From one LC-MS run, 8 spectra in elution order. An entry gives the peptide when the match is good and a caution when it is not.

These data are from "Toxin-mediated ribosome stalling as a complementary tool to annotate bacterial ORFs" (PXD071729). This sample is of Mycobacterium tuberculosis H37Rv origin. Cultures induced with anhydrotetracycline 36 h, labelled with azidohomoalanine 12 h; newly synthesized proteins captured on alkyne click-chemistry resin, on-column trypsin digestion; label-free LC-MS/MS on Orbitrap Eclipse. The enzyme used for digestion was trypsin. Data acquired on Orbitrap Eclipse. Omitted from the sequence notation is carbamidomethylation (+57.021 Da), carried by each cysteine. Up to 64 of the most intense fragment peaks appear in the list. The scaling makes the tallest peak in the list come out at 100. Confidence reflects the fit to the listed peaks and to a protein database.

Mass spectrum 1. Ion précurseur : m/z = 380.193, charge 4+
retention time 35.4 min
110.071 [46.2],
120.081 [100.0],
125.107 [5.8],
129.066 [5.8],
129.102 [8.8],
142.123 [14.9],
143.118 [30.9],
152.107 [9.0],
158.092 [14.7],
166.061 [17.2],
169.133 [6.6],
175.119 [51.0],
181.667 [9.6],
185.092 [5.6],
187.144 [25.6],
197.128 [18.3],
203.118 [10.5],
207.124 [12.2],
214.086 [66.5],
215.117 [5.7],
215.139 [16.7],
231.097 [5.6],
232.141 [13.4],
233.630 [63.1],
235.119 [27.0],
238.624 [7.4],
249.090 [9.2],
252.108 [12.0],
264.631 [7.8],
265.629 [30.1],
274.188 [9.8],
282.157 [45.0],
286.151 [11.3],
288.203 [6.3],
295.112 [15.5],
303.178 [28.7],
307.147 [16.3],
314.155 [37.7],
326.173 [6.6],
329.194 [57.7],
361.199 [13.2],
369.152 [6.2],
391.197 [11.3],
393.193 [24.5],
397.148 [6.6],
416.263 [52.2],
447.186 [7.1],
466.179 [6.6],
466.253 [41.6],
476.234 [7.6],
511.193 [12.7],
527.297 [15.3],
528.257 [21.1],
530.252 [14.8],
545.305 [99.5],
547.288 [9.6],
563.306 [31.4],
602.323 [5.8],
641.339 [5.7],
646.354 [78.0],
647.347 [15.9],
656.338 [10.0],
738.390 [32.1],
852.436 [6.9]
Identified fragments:
y1 +R	175.119
y3 +TD	391.197
y4 +H	528.257
y4^2	264.631
y5 +I	641.339
y6 +P	738.390
y7 +N	852.436
y1-17	158.092
a2	143.118
Imm-H	110.071
Best match: AVVSGDHNPIHTDR
Certainty: 90%
Elemental formula: C63H100N22O22
Protein: Probable fatty acid synthase Fas (Fatty acid synthetase) (fas, P95029)
Termini: one end was not made by the enzyme

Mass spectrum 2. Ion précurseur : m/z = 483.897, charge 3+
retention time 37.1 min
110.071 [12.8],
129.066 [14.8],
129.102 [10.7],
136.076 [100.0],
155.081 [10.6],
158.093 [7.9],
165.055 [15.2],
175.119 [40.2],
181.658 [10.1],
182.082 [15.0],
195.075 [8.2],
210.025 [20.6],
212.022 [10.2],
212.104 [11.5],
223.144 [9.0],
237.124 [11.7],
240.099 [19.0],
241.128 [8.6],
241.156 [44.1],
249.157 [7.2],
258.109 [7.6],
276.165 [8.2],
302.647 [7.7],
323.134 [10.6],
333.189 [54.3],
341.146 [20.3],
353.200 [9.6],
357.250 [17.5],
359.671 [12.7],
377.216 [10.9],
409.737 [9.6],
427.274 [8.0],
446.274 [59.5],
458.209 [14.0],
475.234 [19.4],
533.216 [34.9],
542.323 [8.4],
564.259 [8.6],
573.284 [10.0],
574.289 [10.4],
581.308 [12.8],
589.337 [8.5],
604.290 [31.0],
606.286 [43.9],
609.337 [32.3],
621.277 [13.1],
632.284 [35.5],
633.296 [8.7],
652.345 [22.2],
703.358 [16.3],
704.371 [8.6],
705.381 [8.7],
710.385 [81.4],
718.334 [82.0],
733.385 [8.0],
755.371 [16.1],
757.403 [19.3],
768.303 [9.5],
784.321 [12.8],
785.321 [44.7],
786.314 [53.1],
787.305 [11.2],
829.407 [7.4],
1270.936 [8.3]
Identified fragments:
y1 +R	175.119
y2 +T	276.165
y5 +CGA	564.259
y6 +G	621.277
y7 +P	718.334
y7^2	359.671
b4	533.216
b5 +V	632.284
y1-17	158.093
b4-18^2	258.109
a5	604.290
Best match: DRTCVVPGCGATR with an M+1 precursor
Certainty: 99%
Elemental formula: C56H97N21O20S2

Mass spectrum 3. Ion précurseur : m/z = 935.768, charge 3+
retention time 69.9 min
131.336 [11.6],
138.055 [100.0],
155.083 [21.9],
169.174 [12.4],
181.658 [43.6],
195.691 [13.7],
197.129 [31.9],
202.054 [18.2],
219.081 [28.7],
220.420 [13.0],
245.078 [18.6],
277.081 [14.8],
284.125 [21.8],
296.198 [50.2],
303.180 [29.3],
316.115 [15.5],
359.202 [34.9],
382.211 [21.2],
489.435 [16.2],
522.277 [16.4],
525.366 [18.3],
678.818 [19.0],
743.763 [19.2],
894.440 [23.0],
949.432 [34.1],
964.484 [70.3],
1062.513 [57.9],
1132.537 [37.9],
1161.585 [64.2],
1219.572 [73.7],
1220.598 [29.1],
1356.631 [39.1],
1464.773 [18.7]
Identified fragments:
y3 +PSR	359.202
y8	894.440
y10 +HT	1132.537
y11 +S	1219.572
y12 +H	1356.631
y12^2	678.818
y17^2	964.484
b2 +AM[+15.9949]	219.081
b2-64	155.083
b3-64	284.125
int VPV	296.198
int EDA	316.115
Best match: AM[+15.9949]EDADEVPVVIYHSHTATEAYPSR with an M+1 precursor
Certainty: 90%
Elemental formula: C121H182N32O43S
Protein: CysO-cysteine peptidase (mec, P9WHS1)

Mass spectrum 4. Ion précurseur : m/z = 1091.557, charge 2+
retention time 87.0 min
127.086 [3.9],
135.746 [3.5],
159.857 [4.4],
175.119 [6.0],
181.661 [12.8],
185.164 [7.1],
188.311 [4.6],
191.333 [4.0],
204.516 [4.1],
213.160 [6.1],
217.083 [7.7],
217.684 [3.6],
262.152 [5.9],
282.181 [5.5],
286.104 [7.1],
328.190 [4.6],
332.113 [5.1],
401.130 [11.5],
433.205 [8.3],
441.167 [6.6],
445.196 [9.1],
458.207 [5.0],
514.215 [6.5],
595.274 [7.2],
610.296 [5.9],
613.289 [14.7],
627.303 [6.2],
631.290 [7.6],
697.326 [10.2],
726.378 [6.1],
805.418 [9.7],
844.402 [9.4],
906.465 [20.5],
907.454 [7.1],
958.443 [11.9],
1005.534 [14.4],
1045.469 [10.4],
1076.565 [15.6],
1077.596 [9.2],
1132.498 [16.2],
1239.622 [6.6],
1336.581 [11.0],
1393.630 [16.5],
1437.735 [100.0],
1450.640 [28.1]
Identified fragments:
y1 +R	175.119
y2 +S	262.152
y9	805.418
y10 +T	906.465
y11 +V	1005.534
y12 +A	1076.565
y13 +Y	1239.622
y15 +PT	1437.735
b2 +VL	213.160
b3 +D	328.190
b6 +TDS	631.290
b6-18	613.289
b7-18	726.378
a2	185.164
int DT	217.083
int LDTD	445.196
Best match: VLDTDSIPTYAVTGTGGASLSR with an M+1 precursor
Certainty: 99%
Elemental formula: C93H153N25O35
Protein: Probable monoxygenase (Rv1393c, P71662)

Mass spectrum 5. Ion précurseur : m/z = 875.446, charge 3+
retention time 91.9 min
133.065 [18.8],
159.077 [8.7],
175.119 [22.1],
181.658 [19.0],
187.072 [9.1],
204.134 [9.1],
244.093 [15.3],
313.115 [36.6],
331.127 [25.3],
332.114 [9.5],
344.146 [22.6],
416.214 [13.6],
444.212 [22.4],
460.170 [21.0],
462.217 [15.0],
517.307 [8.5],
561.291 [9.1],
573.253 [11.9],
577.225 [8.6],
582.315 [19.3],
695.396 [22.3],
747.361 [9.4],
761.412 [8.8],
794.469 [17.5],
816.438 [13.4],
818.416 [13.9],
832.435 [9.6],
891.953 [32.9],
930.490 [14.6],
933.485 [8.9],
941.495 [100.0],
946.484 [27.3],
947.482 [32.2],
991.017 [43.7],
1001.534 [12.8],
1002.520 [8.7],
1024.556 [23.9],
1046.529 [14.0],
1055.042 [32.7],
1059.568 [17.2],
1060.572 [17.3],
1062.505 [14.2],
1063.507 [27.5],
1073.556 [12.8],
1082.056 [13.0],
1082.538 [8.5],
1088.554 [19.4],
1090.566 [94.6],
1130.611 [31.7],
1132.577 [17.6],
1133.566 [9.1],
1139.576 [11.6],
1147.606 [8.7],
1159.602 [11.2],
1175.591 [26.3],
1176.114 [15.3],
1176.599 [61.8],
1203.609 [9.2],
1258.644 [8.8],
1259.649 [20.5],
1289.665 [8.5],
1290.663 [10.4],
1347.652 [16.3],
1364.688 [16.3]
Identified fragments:
y1 +R	175.119
y5	582.315
y6 +L	695.396
y7 +V	794.469
y9 +TE	1024.556
y10 +D	1139.576
y12 +PQ	1364.688
y14^2 +RD	818.416
y15^2 +F	891.953
y16^2 +V	941.495
y17^2 +V	991.017
y18^2 +Q	1055.042
y19^2 +A	1090.566
b2 +DA	187.072
b4 +SG	331.127
b5 +I	444.212
b12	1259.649
y10-18^2	561.291
y12-17	1347.652
y18-17^2	1046.529
y19-17^2	1082.056
b4-18	313.115
a2	159.077
a5	416.214
int QD	244.093
Best match: DASGIAQVVFRDPQDTEVLAQAHR with an M+1 precursor
Certainty: 99%
Elemental formula: C112H179N35O38
Protein: Aspartate--tRNA(Asp/Asn) ligase (aspS, P9WFW3)

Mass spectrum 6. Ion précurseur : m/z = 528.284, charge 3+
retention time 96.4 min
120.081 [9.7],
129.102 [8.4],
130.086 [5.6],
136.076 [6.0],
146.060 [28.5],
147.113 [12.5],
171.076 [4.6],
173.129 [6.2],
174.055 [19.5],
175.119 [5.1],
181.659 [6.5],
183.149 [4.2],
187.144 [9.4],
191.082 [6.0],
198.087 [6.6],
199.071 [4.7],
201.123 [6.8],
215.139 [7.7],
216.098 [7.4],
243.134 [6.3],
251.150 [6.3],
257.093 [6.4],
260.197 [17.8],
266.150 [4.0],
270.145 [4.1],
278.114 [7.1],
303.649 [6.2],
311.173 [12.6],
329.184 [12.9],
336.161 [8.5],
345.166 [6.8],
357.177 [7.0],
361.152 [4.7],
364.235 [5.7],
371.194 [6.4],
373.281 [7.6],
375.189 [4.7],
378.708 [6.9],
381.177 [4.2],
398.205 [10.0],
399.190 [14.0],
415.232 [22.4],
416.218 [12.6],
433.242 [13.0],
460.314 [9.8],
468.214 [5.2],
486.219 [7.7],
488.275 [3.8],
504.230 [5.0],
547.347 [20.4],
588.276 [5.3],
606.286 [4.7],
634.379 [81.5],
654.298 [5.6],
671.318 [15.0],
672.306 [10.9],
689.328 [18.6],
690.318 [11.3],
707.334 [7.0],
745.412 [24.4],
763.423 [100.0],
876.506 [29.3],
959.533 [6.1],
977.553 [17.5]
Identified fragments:
y1 +R	175.119
y4 +EAL	488.275
y7 +GLS	745.412
b4	357.177
a4	329.184
Imm-F	120.081
Imm-Y	136.076
Best match: AGLDGFYLGLSEALR with an M+1 precursor
Certainty: 45%

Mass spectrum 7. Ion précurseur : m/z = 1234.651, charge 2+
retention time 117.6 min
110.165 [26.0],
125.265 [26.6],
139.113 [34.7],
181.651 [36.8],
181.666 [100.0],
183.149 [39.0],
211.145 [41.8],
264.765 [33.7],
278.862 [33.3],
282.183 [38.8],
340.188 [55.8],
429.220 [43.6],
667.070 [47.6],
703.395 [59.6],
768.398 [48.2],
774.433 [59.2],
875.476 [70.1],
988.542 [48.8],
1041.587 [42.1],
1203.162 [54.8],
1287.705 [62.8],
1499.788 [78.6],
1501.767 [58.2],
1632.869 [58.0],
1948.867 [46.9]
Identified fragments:
y6	703.395
y7 +A	774.433
y8 +T	875.476
y12	1287.705
y14 +PD	1499.788
b2 +LP	211.145
b3 +E	340.188
b7	768.398
a2	183.149
int PLA	282.183
int PLAM[+15.9949]	429.220
Best match: LPEPLAM[+15.9949]LSPDEGLLTAGWATLR with an M+1 precursor
Certainty: 90%
Elemental formula: C111H179N27O34S
Protein: Alkyl hydroperoxide reductase Rv2159c (Rv2159c, O06218)

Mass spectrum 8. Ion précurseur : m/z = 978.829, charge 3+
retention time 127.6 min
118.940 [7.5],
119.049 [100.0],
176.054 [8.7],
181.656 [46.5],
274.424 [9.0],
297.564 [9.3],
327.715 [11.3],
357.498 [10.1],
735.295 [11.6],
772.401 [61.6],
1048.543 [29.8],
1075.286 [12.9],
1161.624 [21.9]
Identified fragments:
y7	772.401
y9 +YL	1048.543
y10 +I	1161.624
b8	735.295
Best match: DSGFDAAAPSAWIAEGLLIYLPATAQER with an M+1 precursor
Certainty: 60%